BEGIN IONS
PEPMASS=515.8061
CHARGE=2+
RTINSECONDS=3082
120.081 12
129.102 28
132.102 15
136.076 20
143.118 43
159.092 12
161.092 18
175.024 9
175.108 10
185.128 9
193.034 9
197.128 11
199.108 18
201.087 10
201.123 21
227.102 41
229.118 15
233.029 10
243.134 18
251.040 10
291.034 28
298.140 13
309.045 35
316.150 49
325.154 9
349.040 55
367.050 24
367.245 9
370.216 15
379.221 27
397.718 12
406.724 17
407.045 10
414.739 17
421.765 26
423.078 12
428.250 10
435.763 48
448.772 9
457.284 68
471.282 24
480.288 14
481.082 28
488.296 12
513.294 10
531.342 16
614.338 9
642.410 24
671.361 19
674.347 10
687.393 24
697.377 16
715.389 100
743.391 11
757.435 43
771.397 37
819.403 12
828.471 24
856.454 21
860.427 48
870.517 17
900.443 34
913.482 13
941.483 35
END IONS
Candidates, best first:
- RPLFKDLAA [very strong]
Formula: C48H79N13O12
Monoisotopic mass: 1029.5971 Da
Intensity explained: 17%
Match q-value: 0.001
Species: Homo sapiens
Observed mass: 1029.598 Da
Matched peaks: F immonium (120.081), y2 (161.092), b3 (367.245), b6-H2O^2+ (370.216), b6^2+ (379.221), b7^2+ (435.763), b8^2+ (471.282), b5 (642.410), b6 (757.435), b7 (870.517)
Likely interfering peptide: GLWRTTPEA (2+, m/z 515.77): y3 (316.150), b4 (513.294), b5 (614.338), y6 (674.347), b6 (715.389), y7 (860.427), b8 (941.483)

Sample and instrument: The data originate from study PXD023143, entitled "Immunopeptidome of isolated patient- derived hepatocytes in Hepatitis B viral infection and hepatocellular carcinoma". The analysed material came from Homo sapiens. Sample details: extract: HLA-I bound peptides (immunoprecipitation). Keep in mind that nobody digested this sample with a protease before measuring it. Setup: Orbitrap Fusion Lumos, HCD.